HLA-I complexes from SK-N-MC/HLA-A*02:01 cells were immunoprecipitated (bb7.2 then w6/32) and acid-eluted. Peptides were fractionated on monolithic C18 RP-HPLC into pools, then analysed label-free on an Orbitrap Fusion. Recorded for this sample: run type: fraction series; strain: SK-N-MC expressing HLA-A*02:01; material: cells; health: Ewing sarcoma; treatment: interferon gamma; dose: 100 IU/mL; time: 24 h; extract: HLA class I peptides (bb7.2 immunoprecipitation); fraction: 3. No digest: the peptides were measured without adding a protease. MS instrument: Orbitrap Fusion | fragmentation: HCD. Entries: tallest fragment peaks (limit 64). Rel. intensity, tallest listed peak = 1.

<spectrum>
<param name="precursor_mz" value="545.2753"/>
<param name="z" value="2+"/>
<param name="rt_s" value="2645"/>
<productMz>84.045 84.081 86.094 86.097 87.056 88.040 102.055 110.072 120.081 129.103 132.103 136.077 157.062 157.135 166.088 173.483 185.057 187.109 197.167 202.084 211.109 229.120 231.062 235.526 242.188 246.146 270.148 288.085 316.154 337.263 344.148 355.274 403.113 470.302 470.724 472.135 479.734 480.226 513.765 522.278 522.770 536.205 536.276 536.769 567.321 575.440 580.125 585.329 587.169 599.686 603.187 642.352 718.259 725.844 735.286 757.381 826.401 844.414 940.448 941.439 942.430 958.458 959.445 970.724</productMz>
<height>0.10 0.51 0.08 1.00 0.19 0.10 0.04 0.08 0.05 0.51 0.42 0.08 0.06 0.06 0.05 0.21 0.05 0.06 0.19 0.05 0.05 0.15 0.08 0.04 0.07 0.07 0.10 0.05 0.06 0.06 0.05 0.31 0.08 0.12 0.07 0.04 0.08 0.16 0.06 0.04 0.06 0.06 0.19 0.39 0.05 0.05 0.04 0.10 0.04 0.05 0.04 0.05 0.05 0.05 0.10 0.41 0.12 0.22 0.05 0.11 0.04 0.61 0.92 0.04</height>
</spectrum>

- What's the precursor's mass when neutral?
  (m/z − 1.00728) × 2 = 1088.536 Da.

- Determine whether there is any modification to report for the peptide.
  No modification to report.

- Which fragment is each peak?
  imm(K-NH3) 84.08
imm(L/I) 86.10
imm(N) 87.06
imm(D) 88.04
y1 132.10
int(SN) 202.08
y2-NH3 229.12
int(DD) 231.06
b2 242.19
y2 246.15
int(DDG) 288.09
y3-NH3 316.15
b3-H2O 337.26
int(IDD) 344.15
b3 355.27
int(DDGD) 403.11
b4 470.30
b9-H2O^2 470.72
b9^2 479.73
precursor-H2O^2 536.28
precursor-NH3^2 536.77
b5-H2O 567.32
b5 585.33
b6 642.35
y7-NH3 718.26
y7 735.29
b7 757.38
b8-H2O 826.40
b8 844.41
b9-H2O 940.45
b9 958.46

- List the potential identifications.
  1) KIIDDGDSNL: 99%

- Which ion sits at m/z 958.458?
  The peak at m/z 958.458 is assigned to b9, which represents the first 9 residues (KIIDDGDSN), charge 1+.